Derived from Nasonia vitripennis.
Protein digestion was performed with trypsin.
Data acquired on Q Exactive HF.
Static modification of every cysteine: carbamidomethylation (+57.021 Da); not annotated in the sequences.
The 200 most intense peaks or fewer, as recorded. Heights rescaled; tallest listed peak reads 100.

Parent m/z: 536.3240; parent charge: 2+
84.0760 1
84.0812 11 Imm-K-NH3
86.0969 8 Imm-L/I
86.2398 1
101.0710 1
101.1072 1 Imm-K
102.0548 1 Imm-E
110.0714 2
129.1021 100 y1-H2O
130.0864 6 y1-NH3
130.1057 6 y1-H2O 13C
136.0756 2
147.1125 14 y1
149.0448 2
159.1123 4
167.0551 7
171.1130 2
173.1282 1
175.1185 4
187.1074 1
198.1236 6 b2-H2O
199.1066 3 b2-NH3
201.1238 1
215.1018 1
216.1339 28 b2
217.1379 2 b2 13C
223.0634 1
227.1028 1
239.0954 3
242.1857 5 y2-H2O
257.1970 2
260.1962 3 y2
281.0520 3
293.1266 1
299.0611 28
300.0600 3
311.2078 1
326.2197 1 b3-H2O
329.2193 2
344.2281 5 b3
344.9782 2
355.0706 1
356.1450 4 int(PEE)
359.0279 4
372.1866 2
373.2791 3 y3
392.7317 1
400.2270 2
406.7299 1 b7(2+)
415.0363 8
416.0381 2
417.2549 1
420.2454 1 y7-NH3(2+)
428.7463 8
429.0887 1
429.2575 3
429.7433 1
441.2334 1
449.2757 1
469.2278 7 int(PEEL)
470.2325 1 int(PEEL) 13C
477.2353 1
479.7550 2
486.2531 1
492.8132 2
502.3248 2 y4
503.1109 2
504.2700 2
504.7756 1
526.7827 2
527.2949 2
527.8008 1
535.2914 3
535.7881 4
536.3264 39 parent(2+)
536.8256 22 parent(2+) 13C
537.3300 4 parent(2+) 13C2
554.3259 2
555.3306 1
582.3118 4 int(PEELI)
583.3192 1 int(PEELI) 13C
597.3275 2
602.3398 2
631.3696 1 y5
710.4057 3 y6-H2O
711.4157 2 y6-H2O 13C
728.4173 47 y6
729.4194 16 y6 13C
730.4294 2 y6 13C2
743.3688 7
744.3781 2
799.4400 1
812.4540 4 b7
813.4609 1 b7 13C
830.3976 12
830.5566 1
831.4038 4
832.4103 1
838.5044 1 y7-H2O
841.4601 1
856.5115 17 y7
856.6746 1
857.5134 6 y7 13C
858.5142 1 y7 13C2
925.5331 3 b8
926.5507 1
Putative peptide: SKKPEELIK
How sure: very strong
Runners-up: none
PTMs: none | Mass error: -0.1 ppm | Backbone bonds with an ion: 7 of 8 | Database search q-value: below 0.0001 | Protein match: Uncharacterized protein (A0A7M7Q0J5) | Location: 39-47 | Organism: Nasonia vitripennis | Order not shown by the fragments: S1-K2